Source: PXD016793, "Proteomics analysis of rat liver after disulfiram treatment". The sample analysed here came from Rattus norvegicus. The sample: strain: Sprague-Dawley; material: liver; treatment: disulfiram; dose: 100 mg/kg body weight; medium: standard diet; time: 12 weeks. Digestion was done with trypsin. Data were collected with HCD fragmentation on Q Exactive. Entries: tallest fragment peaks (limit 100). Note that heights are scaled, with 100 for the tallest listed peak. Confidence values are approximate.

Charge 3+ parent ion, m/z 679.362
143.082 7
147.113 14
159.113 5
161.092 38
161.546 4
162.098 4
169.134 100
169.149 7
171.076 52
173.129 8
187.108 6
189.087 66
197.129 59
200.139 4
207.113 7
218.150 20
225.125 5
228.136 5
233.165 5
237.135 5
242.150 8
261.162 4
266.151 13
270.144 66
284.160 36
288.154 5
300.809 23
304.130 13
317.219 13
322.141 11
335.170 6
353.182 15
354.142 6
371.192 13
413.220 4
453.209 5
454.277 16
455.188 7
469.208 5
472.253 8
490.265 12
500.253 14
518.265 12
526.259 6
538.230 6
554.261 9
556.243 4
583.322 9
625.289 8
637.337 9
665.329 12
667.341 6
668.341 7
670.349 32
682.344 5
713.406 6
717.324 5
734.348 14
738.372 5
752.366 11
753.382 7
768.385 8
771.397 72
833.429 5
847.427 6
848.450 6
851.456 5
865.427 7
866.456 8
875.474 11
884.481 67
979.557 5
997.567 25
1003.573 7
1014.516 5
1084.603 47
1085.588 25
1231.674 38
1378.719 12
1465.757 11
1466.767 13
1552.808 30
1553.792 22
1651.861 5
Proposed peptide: TSVPVSSFFSLLTSEHVAK
Posterior probability: 99%
Modifications: none
Molecular formula: C93H146N22O29
Theoretical neutral mass: 2035.0626 Da
Matched intensity: 73%
Bonds covered: 17 of 18
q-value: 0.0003
Order taken from the database: T1-S2
Ions assigned: 147.113 -> y1, 218.150 -> y2, 317.219 -> y3, 159.113 -> y3^2, 454.277 -> y4, 583.322 -> y5, 670.349 -> y6, 771.397 -> y7, 884.481 -> y8, 997.567 -> y9, 1084.603 -> y10, 1231.674 -> y11, 1378.719 -> y12, 1465.757 -> y13, 1552.808 -> y14, 1651.861 -> y15, 189.087 -> b2, 288.154 -> b3, 200.139 -> y2-H2O, 753.382 -> y7-H2O, 979.557 -> y9-H2O, 768.385 -> y14-NH3^2, 866.456 -> y16-NH3^2, 171.076 -> b2-H2O, 270.144 -> b3-H2O, 161.092 -> a2, 169.134 -> internal VP-CO, 187.108 -> internal SV, 197.129 -> internal VP, 237.135 -> internal HV, 266.151 -> internal SVP-H2O, 284.160 -> internal SVP, 304.130 -> internal SSF-H2O, 322.141 -> internal SSF, 354.142 -> internal SEH, 371.192 -> internal PVSS, 453.209 -> internal SEHV, 455.188 -> internal TSEH, 469.208 -> internal SSFF, 665.329 -> internal PVSSFF, 1466.767 -> y13 M+1